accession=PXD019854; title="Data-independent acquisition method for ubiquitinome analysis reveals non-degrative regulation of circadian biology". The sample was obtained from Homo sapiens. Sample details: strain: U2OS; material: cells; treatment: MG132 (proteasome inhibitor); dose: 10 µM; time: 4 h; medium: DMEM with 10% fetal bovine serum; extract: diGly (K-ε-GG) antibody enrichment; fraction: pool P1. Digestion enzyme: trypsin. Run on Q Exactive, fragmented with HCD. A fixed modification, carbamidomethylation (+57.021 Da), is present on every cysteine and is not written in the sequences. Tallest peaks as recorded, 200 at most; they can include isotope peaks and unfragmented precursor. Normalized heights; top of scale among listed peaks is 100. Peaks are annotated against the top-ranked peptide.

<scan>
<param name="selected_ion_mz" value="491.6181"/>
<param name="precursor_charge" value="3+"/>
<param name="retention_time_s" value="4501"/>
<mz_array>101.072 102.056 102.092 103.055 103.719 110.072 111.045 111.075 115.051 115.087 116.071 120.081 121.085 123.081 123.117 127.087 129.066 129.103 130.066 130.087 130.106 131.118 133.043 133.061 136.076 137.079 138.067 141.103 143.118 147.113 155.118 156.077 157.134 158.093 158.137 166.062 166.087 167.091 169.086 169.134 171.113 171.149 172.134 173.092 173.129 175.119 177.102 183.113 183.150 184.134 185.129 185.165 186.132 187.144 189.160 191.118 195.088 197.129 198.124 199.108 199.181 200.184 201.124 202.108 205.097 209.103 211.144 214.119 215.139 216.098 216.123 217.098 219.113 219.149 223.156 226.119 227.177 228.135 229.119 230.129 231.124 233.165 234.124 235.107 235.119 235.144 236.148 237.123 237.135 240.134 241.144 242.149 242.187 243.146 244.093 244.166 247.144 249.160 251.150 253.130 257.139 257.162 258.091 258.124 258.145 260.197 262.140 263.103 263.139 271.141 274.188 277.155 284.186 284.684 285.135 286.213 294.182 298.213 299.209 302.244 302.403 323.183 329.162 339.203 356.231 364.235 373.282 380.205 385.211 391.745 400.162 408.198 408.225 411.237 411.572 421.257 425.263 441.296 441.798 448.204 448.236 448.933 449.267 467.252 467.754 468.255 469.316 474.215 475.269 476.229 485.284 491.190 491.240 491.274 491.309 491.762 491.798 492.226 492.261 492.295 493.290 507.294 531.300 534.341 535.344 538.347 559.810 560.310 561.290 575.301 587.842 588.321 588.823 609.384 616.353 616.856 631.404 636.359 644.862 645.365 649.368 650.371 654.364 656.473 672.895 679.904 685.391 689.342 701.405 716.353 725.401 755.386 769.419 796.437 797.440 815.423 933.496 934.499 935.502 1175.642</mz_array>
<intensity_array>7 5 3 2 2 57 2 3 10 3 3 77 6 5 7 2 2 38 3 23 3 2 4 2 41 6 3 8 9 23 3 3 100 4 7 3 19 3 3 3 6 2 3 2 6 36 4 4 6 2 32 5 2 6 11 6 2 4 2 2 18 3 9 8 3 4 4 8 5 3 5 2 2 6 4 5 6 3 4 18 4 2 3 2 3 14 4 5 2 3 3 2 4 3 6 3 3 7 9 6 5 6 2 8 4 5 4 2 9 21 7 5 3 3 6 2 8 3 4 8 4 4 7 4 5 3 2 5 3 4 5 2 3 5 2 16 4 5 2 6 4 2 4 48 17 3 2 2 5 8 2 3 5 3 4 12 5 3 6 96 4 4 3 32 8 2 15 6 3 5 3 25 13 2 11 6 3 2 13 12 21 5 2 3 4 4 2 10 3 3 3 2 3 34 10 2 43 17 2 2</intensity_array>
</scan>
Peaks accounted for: y1 +R = 175.12 | y2 +V = 274.19 | y3 +F = 421.26 | y4 +L = 534.34 | y5 +D = 649.37 | y6 +F = 796.44 | y7 +H = 933.50 | y7^2 = 467.25 | y8 +K[GG] = 1175.64 | y8^2 = 588.32 | y9^2 +L = 644.86 | y10^2 +L = 701.41 | b2 +AL = 185.13 | b3 +L = 298.21 | y1-NH3 = 158.09 | y2-NH3 = 257.16 | a2 = 157.13 | int. LL-CO = 199.18 | int. DL-CO = 201.12 | int. FV-CO = 219.15 | int. LL = 227.18 | int. DL = 229.12 | int. FD-CO = 235.11 | int. FV = 247.14 | int. HF-CO = 257.14 | int. FD = 263.10 | int. HF = 285.14 | int. LK[GG] = 356.23 | int. K[GG]H = 380.21 | int. HFD = 400.16 | int. LLK[GG] = 469.32 | int. LK[GG]H = 493.29 | immonium H = 110.07 | immonium F = 120.08 | immonium H M+1 = 111.08 | immonium F M+1 = 121.09 | a2 M+1 = 158.14 | b2 M+1 = 186.13 | int. LL-CO M+1 = 200.18 | y7^2 M+1 = 467.75 | y7^2 M+2 = 468.26 | y4 M+1 = 535.34 | y8^2 M+1 = 588.82 | y9^2 M+1 = 645.37 | y5 M+1 = 650.37 | y6 M+1 = 797.44 | y7 M+1 = 934.50 | y7 M+2 = 935.50
Peptide candidates:
1) ALLK[GG]HFDLFVR [99%]
Modified residues: a diglycine remnant of ubiquitin on K4
Formula: C70H109N19O16
Calculated mass: 1471.8300 Da
Mass error: +1.7 ppm
Explained intensity: 45%
Source protein: MSL complex subunit 3B (MSL3B, P0C860)
Protein positions: 312-322
Species: Homo sapiens
Order not fixed by the main ion series: none